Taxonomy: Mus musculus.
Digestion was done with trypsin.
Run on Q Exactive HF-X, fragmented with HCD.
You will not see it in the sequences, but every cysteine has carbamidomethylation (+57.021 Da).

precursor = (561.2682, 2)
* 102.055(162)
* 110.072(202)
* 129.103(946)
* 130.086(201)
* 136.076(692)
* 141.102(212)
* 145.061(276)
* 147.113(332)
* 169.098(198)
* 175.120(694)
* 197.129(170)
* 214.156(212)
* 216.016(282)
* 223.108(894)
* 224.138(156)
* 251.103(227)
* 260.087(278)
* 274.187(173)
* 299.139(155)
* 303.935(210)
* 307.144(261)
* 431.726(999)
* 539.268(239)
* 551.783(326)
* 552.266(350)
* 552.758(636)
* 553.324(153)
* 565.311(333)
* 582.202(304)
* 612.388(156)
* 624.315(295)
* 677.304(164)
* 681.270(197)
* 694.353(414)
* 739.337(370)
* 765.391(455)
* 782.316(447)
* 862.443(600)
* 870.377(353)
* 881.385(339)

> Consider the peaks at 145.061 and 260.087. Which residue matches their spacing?
Subtraction gives 115.026, which matches the residue mass of aspartate (D) (115.027).

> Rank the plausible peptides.
SGDPAEYNLR (almost certain)

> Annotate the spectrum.
m/z 102.06: Imm-E
m/z 136.08: Imm-Y
m/z 141.10: int(PA-CO)
m/z 145.06: b2
m/z 169.10: int(PA)
m/z 175.12: y1
m/z 260.09: b3
m/z 431.73: y7++
m/z 552.27: prec-H2O++
m/z 552.76: prec-NH3++
m/z 565.31: y4
m/z 694.35: y5
m/z 765.39: y6
m/z 862.44: y7